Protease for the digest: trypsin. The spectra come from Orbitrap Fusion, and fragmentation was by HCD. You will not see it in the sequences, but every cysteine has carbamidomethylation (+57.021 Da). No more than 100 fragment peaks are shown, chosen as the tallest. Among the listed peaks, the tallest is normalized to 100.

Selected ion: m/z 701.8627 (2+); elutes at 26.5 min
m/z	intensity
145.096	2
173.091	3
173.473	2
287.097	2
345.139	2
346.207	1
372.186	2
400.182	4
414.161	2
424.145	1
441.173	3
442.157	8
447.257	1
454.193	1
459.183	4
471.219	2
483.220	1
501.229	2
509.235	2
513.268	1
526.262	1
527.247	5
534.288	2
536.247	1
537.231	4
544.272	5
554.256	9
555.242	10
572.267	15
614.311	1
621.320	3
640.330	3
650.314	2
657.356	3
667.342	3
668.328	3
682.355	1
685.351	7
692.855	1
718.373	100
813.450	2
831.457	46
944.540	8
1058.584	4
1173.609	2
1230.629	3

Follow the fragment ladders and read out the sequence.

Precursor m/z = 701.8627, charge = 2+, neutral mass = 1401.711 Da.

y series read C-terminus first; origin at water plus a proton (19.018):
y(n) 346.207: +327.189 = a gap of unknown composition
y(n) 447.257: +101.050 = T
y(n) 534.288: +87.031 = S
y(n) 621.320: +87.032 = S
y(n) 718.373: +97.053 = P
y(n) 831.457: +113.084 = L/I
y(n) 944.540: +113.083 = L/I
y(n) 1058.584: +114.044 = N
y(n) 1173.609: +115.025 = D
y(n) 1230.629: +57.020 = G
Last y ion to MH+: 172.09 = a gap that fits A + T (order open)

b series, N-terminal residue first, counted from a proton (1.007):
b2 173.091: +172.084 = a gap that fits A + T (order open)
b4 345.139: +172.048 = a gap that fits D + G (order open)
b5 459.183: +114.044 = N
b6 572.267: +113.084 = L/I
b7 685.351: +113.084 = L/I

Putting the steps together: <gap 172.084>GDNLLPSST<gap 327.189>. This is not a full sequence. I and L are not distinguished.

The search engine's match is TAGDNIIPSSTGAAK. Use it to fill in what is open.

Gap 172.084 -> TA (172.085)
Gap 327.189 -> GAAK (327.191)
Calculated mass 1401.710 Da; observed 1401.711 Da.

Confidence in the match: 99%
Matched peaks: {"145.10": "a2", "173.09": "b2", "287.10": "internal GDN", "345.14": "b4", "346.21": "y4", "400.18": "internal GDNI", "441.17": "b5-H2O", "442.16": "b5-NH3", "447.26": "y5", "459.18": "b5", "501.23": "internal PSSTGA", "534.29": "y6", "544.27": "a6", "554.26": "b6-H2O", "555.24": "b6-NH3", "572.27": "b6", "621.32": "y7", "657.36": "a7", "667.34": "b7-H2O", "668.33": "b7-NH3", "685.35": "b7", "692.86": "precursor-H2O²⁺", "718.37": "y8", "813.45": "y9-H2O", "831.46": "y9", "944.54": "y10", "1058.58": "y11", "1173.61": "y12", "1230.63": "y13"}